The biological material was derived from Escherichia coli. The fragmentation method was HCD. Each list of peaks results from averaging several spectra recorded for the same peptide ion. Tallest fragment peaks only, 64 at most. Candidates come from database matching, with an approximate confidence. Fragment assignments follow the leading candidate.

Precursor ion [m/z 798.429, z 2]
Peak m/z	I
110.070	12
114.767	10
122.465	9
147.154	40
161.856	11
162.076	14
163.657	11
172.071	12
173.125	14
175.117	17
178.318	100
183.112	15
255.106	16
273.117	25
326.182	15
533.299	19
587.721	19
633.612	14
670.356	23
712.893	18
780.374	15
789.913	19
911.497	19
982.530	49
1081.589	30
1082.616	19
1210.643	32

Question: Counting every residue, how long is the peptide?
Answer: Length: 15 residues.

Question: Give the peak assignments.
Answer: y1 +R (175.117); y5 (533.299); y6 +H (670.356); y8 +QL (911.497); y9 +A (982.530); y11 +EV (1210.643); y13++ +TL (712.893); b2 +GN (172.071); b3 +T (273.117); b3-H2O (255.106); parent-NH3++ (789.913); immonium H (110.070)

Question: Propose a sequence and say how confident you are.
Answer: GNTLEVAQLHSTLGR
Probability correct: 99%

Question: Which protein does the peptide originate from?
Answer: Hydrogenase-2 large chain (hybC, P0ACE0), residues 410 to 424.

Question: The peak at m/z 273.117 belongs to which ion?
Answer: The m/z 273.117 peak is b3, meaning the first 3 residues (GNT), charge 1+.

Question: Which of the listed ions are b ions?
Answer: b2 and b3.